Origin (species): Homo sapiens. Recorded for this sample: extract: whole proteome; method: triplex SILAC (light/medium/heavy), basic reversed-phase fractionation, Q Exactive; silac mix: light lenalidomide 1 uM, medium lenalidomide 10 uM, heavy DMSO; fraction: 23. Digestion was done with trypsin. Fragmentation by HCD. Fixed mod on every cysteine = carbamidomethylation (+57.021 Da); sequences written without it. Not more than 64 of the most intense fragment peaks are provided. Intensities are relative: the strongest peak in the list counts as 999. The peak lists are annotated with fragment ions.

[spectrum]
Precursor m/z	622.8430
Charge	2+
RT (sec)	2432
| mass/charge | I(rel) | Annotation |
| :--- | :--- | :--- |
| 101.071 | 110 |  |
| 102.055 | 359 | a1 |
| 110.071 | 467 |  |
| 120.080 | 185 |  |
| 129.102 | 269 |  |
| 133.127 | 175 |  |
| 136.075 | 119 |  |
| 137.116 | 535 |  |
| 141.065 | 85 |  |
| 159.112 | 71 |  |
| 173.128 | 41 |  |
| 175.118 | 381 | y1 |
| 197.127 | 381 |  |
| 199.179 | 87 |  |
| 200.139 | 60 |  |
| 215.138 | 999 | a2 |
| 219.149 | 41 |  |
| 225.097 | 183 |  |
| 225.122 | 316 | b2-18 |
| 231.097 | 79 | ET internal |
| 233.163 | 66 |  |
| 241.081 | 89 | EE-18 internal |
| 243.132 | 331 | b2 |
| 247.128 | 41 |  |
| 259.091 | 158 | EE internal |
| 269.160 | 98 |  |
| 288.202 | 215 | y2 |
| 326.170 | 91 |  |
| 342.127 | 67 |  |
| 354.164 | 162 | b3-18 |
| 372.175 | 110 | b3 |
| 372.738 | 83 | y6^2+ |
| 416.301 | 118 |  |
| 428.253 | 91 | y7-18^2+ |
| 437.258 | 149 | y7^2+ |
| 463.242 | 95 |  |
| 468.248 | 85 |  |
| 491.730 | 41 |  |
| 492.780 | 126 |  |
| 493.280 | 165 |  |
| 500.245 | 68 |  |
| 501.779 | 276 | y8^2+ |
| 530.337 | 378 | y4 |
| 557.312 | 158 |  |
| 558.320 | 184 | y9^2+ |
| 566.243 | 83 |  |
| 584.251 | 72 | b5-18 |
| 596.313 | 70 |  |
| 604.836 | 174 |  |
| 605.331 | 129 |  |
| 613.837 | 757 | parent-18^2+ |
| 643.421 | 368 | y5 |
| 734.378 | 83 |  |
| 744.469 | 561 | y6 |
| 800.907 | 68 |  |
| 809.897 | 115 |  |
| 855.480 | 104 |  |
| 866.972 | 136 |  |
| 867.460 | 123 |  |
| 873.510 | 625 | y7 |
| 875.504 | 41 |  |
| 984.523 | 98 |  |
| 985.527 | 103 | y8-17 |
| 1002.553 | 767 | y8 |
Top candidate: ELEETLNKIR (99%)
PTMs: none
Chemical formula: C53H93N15O19
Cleavages seen: 8 of 9
Protein match: CLIP-associating protein 2 (CLASP2, O75122)
Observed mass: 1243.671 Da
Order taken from the database: N7-K8